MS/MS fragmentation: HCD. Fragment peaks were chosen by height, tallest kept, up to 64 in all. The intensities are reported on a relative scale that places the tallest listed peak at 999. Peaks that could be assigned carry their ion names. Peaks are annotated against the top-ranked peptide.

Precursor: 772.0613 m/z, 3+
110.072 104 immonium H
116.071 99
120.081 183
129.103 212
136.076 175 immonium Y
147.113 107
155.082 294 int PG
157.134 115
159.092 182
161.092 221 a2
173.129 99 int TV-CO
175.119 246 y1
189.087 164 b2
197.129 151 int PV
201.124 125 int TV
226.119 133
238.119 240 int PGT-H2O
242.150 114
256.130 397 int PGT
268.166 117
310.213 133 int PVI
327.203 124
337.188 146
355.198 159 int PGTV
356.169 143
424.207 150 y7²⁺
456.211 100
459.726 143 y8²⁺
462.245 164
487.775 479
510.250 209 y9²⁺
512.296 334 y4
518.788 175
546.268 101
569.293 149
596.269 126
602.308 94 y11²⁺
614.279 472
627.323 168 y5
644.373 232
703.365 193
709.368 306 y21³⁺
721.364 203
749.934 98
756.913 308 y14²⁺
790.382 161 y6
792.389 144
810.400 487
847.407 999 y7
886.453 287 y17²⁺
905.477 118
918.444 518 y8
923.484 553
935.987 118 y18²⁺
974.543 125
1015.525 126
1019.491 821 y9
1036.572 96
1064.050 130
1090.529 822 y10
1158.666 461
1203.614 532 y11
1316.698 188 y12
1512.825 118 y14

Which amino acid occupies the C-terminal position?
R (arginine).

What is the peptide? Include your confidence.
1. TSPGTVGSDPVILATAGYDHTVR	99%